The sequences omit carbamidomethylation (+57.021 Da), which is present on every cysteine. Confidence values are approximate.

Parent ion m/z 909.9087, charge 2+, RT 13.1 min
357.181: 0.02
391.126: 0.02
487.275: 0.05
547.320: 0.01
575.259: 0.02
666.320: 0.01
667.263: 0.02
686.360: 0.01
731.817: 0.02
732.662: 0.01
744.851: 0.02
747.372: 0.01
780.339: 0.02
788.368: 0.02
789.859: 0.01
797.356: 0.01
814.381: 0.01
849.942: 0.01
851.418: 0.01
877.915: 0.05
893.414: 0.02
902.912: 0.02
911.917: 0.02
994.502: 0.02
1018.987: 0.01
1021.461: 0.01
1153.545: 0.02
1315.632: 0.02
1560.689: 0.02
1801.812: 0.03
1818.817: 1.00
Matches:
1. GADIM[Oxidation]YTGTLDCW[Oxidation]RK (long shot)
Measured neutral mass: 1817.803 Da
Peak labels: 357.181 b(4), 487.275 y(3)-H2O, 667.263 b(6), 731.817 y(11)++, 780.339 y(5), 788.368 y(12)++, 893.414 y(6), 1021.461 b(10)-H2O, 1315.632 y(10)

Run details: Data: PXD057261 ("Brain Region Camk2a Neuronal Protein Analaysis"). Sample: Mus musculus. Sample conditions: extract: BONCAT-labelled protein enrichment (DBCO beads). Proteins were digested with trypsin. Spectra were acquired on timsTOF Pro.